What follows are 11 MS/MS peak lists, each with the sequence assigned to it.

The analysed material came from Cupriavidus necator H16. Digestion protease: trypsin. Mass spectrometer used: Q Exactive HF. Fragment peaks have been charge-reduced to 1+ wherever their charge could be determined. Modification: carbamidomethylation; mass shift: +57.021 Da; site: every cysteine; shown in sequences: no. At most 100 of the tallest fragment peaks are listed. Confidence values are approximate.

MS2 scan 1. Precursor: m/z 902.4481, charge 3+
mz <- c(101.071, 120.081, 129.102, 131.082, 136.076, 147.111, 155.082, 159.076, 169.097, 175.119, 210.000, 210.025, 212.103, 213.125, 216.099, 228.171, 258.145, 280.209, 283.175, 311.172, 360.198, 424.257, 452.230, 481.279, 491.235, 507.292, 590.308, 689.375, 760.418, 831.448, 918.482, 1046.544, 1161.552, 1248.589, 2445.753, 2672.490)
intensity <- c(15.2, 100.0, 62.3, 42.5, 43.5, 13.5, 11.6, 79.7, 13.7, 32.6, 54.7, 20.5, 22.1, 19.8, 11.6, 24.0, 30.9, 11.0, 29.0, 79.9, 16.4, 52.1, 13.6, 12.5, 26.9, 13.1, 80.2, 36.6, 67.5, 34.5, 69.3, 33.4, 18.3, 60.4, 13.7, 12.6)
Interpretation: SAVPGGVITAGNASQFSDGASAAVVMNAR - 90%
Intensity explained: 72%
Protein match: Acetyl-CoA C-acyltransferase (H16_A1528, Q0KBG1)
Species: Cupriavidus necator
Residues whose order the peaks leave open: S1-A2, P4-F16, G19-A20, N27-A28
Identified fragments: 175.119 y1; 360.198 y3; 491.235 y4; 590.308 y5; 689.375 y6; 760.418 y7; 831.448 y8; 918.482 y9; 1046.544 y11; 1161.552 y12; 1248.589 y13; 159.076 b2; 258.145 b3; 131.082 a2; 155.082 int(PG); 212.103 int(PGG); 216.099 int(SQ); 311.172 int(VPGG); 424.257 int(PGGVI); 101.071 Q immonium; 120.081 F immonium

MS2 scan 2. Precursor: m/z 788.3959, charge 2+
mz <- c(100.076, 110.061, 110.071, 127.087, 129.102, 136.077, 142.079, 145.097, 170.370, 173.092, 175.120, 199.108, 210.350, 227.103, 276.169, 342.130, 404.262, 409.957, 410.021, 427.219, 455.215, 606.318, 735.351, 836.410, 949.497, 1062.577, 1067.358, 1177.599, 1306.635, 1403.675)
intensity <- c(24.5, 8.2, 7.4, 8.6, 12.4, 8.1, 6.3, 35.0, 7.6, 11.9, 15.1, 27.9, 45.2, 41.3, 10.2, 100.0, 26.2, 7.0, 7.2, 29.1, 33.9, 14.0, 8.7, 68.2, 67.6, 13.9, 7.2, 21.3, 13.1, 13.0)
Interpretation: ATPEDIITESDKTR - 99%
Intensity explained: 74%
Protein match: Translation initiation factor IF-2 (infB, Q0K9B9)
Species: Cupriavidus necator
Residues whose order the peaks leave open: A1-T2, S10-D11
Identified fragments: 175.120 y1; 276.169 y2; 404.262 y3; 606.318 y5; 735.351 y6; 836.410 y7; 949.497 y8; 1062.577 y9; 1177.599 y10; 1306.635 y11; 1403.675 y12; 173.092 b2; 145.097 a2; 199.108 int(TP); 227.103 int(PE); 342.130 int(PED); 455.215 int(PEDI)

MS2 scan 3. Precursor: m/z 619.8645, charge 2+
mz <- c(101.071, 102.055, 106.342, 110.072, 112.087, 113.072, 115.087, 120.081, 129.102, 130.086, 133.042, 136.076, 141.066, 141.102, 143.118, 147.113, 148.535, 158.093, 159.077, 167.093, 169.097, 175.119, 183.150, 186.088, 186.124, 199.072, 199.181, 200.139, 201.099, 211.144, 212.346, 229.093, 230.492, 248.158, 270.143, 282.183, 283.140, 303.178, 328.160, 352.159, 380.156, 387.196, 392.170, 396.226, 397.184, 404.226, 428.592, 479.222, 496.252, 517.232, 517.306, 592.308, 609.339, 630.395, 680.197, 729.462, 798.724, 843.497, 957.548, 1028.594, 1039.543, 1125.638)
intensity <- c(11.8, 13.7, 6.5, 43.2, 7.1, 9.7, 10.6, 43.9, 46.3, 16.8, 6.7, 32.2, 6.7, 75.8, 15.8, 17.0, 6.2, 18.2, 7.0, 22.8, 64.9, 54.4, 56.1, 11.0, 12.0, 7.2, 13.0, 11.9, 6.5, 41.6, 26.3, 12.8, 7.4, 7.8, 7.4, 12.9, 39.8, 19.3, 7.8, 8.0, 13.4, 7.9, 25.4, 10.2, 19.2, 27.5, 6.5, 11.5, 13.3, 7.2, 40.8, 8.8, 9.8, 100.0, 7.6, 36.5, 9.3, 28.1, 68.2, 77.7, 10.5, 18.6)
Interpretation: LPANNVLLTGAR - 99%
Intensity explained: 65%
Protein match: ATP-binding protein (H16_A3262, Q0K6N5)
Species: Cupriavidus necator
Residues whose order the peaks leave open: G10-A11
Identified fragments: 175.119 y1; 303.178 y3; 404.226 y4; 517.306 y5; 630.395 y6; 729.462 y7; 843.497 y8; 957.548 y9; 1028.594 y10; 1125.638 y11; 211.144 b2; 282.183 b3; 396.226 b4; 609.339 b6; 158.093 y1-NH3; 387.196 y4-NH3; 592.308 b6-NH3; 183.150 a2; 141.066 int(TG-H2O); 141.102 int(PA-CO); 159.077 int(TG); 169.097 int(PA); 186.088 int(AN); 201.099 int(NN-CO); 229.093 int(NN); 283.140 int(PAN); 328.160 int(NNV); 397.184 int(PANN); 496.252 int(PANNV); 112.087 R-NH3 immonium

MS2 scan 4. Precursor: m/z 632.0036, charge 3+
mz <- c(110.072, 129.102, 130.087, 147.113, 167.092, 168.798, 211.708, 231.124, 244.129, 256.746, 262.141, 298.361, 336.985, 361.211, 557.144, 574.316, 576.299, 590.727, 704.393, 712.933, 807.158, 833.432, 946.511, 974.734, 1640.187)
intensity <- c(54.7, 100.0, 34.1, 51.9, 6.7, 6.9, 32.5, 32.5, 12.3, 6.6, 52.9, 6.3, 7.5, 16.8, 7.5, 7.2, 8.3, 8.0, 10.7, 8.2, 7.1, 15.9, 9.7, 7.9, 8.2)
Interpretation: KHARPNPM(+15.99)LGTTGGVVDK - 90%
Intensity explained: 70%
Protein match: Large ribosomal subunit protein uL24 (rplX, Q0K630)
Species: Cupriavidus necator
Residues whose order the peaks leave open: K1-N6, P7-M8, G10-T12, G13-V15
Identified fragments: 147.113 y1; 262.141 y2; 361.211 y3; 574.316 y6; 833.432 y9; 946.511 y10; 704.393 b6; 129.102 y1-H2O; 130.087 y1-NH3; 244.129 y2-H2O; 110.072 H immonium

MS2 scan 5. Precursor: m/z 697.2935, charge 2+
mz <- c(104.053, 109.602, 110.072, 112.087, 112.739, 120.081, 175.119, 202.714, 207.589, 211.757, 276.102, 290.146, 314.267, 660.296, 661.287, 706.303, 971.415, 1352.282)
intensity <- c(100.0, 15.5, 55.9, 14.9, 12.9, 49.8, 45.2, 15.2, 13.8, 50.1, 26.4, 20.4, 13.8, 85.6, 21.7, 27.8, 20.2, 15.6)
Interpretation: SGMFSSHPGSEDR - 90%
Intensity explained: 69%
Residues whose order the peaks leave open: S1-M3, S5-H7, P8-E11
Identified fragments: 175.119 y1; 290.146 y2; 660.296 y6; 971.415 y9; 276.102 b3; 104.053 M immonium; 110.072 H immonium; 112.087 R-NH3 immonium; 120.081 F immonium

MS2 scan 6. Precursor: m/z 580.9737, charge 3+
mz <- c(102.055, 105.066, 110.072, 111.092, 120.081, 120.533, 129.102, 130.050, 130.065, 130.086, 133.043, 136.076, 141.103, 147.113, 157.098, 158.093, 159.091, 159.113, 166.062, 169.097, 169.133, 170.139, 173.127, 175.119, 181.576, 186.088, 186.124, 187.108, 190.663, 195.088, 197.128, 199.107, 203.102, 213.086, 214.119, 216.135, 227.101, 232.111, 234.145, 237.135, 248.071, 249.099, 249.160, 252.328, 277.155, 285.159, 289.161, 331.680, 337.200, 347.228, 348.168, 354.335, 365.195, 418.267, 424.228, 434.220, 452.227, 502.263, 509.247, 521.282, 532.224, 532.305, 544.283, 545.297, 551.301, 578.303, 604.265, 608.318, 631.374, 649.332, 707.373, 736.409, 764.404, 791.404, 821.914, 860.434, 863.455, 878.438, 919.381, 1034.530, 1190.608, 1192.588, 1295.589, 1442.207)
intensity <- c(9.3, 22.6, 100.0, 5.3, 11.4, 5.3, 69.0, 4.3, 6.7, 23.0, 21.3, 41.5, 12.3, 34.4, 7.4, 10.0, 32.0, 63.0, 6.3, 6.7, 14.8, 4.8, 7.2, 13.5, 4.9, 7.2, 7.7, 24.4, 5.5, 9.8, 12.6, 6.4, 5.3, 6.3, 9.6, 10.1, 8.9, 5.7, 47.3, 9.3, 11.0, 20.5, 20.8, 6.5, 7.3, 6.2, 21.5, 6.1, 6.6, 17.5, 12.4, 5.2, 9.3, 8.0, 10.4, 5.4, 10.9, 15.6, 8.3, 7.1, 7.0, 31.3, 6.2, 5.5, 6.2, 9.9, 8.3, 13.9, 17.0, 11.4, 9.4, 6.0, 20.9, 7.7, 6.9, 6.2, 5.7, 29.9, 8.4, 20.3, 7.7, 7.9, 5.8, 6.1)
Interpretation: VSGGLHGVGVSCVNALSK - 99%
Intensity explained: 57%
Protein match: DNA gyrase subunit B (gyrB, Q0KFR6)
Species: Cupriavidus necator
Residues whose order the peaks leave open: V1-S2, G3-H6
Identified fragments: 147.113 y1; 234.145 y2; 347.228 y3; 418.267 y4; 532.305 y5; 631.374 y6; 791.404 y7; 878.438 y8; 1034.530 y10; 1190.608 y12; 187.108 b2; 551.301 b6; 608.318 b7; 707.373 b8; 764.404 b9; 129.102 y1-H2O; 130.086 y1-NH3; 860.434 y8-H2O; 509.247 y10-NH3 2+; 169.097 b2-H2O; 159.113 a2; 216.135 a3; 736.409 a9; 157.098 int(GV); 158.093 int(NA-CO); 186.088 int(NA); 186.124 int(VN-CO); 195.088 int(HG); 214.119 int(VN); 248.071 int(SC); 365.195 int(GGLH); 110.072 H immonium; 133.043 C(cam) immonium

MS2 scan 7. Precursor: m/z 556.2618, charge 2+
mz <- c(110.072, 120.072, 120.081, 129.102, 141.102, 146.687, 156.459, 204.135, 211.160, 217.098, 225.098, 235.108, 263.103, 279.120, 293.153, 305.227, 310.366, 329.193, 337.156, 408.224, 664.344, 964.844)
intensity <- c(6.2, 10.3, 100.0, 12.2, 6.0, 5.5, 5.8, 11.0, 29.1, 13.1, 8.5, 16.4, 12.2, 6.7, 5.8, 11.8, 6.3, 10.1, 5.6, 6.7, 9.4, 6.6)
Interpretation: FDGQGGAAGFGK - 90%
Intensity explained: 55%
Protein match: Carbon monoxide dehydrogenase (coxG1, Q0KEI7)
Species: Cupriavidus necator
Residues whose order the peaks leave open: F1-D2, G3-Q4, G5-A8, G9-F10, G11-K12
Identified fragments: 204.135 y2; 408.224 y4; 664.344 y8; 263.103 b2; 129.102 y1-H2O; 235.108 a2; 120.081 F immonium

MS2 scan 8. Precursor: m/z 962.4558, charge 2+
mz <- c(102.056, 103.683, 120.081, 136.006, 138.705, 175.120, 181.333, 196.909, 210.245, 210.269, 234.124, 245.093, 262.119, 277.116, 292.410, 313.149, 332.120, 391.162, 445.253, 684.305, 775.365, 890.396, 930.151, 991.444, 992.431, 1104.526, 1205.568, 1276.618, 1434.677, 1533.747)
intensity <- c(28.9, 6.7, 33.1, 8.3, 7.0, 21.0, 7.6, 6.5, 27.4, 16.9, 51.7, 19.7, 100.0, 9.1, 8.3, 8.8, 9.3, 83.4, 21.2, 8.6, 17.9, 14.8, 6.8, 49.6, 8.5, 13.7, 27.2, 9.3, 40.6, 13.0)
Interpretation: NFEVGTATITDTNDAQAR - 99%
Intensity explained: 81%
Protein match: Cation/multidrug efflux system outer membrane porin (acrC5, Q0K7R6)
Species: Cupriavidus necator
Residues whose order the peaks leave open: N1-F2, G5-T6, T12-D14, A15-A17
Identified fragments: 175.120 y1; 445.253 y4; 775.365 y7; 890.396 y8; 991.444 y9; 1104.526 y10; 1205.568 y11; 1276.618 y12; 1434.677 y14; 1533.747 y15; 262.119 b2; 391.162 b3; 245.093 b2-NH3; 234.124 a2; 277.116 int(FE); 102.056 E immonium; 120.081 F immonium

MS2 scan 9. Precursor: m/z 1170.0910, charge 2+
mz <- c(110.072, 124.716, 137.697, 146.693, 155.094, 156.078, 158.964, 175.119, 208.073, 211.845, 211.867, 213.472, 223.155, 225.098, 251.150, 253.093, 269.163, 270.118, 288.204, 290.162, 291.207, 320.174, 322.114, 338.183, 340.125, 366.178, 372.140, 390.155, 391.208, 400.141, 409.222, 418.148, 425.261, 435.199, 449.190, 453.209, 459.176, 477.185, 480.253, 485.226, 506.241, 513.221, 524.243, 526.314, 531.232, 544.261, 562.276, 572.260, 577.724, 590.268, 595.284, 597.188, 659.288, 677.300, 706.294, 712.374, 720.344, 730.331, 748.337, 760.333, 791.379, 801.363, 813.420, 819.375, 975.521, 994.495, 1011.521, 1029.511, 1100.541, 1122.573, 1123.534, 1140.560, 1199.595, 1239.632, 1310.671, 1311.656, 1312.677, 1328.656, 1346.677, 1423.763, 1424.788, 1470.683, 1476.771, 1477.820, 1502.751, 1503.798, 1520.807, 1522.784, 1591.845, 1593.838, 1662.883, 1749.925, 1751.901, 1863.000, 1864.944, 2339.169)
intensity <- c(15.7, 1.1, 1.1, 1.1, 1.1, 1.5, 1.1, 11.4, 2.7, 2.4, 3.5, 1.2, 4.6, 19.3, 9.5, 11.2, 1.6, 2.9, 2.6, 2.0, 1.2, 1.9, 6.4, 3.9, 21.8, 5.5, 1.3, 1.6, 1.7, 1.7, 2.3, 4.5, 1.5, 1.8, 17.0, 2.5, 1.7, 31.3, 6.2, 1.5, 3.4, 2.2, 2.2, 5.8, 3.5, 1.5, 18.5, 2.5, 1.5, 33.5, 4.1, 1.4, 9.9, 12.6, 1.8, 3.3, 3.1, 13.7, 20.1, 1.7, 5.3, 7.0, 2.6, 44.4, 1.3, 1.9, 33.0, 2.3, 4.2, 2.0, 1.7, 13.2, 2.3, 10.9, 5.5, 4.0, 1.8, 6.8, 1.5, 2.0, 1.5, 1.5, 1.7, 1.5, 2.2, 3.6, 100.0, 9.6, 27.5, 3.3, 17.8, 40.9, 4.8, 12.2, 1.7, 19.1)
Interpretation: SHDHLSAAPLAVEPTTGETHLR - 99%
Intensity explained: 86%
Protein match: Large ribosomal subunit protein bL32 (rpmF, Q0K8L7)
Species: Cupriavidus necator
Residues whose order the peaks leave open: S1-H2, P14-T15, G17-E18
Identified fragments: 175.119 y1; 288.204 y2; 425.261 y3; 526.314 y4; 712.374 y6; 813.420 y7; 1011.521 y9; 1140.560 y10; 1239.632 y11; 1310.671 y12; 1423.763 y13; 1520.807 y14; 1591.845 y15; 1662.883 y16; 1749.925 y17; 1863.000 y18; 225.098 b2; 340.125 b3; 477.185 b4; 590.268 b5; 677.300 b6; 748.337 b7; 819.375 b8; 1029.511 b10; 1100.541 b11; 1328.656 b13; 994.495 y9-NH3; 1123.534 y10-NH3; 322.114 b3-H2O; 459.176 b4-H2O; 572.260 b5-H2O; 659.288 b6-H2O; 730.331 b7-H2O; 801.363 b8-H2O; 449.190 a4; 562.276 a5; 720.344 a7; 791.379 a8; 2339.169 p; 223.155 int(HL-CO); 251.150 int(HL); 253.093 int(HD); 320.174 int(HLS-H2O); 338.183 int(HLS); 366.178 int(DHL); 390.155 int(HDH); 409.222 int(HLSA); 453.209 int(DHLS); 110.072 H immonium

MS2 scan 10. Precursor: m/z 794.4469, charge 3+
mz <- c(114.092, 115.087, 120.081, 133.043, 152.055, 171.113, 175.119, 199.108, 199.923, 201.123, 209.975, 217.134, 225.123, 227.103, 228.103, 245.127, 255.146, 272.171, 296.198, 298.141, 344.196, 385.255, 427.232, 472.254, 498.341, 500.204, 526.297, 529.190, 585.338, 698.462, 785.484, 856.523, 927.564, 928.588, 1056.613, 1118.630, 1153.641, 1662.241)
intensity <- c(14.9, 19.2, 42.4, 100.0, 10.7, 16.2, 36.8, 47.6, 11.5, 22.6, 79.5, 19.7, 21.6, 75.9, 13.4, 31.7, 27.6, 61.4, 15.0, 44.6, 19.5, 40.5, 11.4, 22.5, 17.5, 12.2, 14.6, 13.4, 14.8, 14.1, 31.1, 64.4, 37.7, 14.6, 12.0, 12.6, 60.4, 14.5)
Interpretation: LSLPFVQLGLCPEAASSLLLPR - 99%
Intensity explained: 77%
Protein match: Enoyl-CoA hydratase (H16_A0464, Q0KEF7)
Species: Cupriavidus necator
Residues whose order the peaks leave open: L1-S2, L3-C11, S17-L18
Identified fragments: 175.119 y1; 272.171 y2; 385.255 y3; 498.341 y4; 698.462 y6; 785.484 y7; 856.523 y8; 927.564 y9; 1056.613 y10; 1153.641 y11; 201.123 b2; 255.146 y2-NH3; 296.198 b3-H2O; 171.113 int(LG); 199.108 int(PE-CO); 217.134 int(PF-CO); 227.103 int(PE); 245.127 int(PF); 298.141 int(PEA); 344.196 int(PFV); 472.254 int(PFVQ); 585.338 int(PFVQL); 120.081 F immonium; 133.043 C(cam) immonium

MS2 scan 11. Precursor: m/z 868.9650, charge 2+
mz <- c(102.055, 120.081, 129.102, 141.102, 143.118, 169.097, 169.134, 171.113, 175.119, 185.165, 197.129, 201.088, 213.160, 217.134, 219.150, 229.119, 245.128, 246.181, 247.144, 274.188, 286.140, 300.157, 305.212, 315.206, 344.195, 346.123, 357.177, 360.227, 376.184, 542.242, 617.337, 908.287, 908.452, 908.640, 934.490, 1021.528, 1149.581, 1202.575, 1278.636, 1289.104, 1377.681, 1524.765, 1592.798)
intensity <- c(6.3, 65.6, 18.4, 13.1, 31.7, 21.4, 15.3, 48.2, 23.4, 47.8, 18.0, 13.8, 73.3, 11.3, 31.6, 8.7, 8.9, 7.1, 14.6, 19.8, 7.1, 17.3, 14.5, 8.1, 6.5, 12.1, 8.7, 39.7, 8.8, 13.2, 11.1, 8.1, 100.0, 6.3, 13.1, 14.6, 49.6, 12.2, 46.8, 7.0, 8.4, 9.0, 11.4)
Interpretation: VIFVEGALPGETVSYR - 90%
Intensity explained: 61%
Protein match: 23S rRNA (uracil(1939)-C(5))-methyltransferase RlmD (rlmD, Q0K956)
Species: Cupriavidus necator
Residues whose order the peaks leave open: V1-I2, G6-A7, P9-Y15
Identified fragments: 175.119 y1; 908.452 y8; 1021.528 y9; 1149.581 y11; 1278.636 y12; 1377.681 y13; 1524.765 y14; 213.160 b2; 360.227 b3; 185.165 a2; 219.150 int(FV-CO); 229.119 int(VE); 247.144 int(FV); 286.140 int(VEG); 357.177 int(VEGA); 376.184 int(FVE); 102.055 E immonium; 120.081 F immonium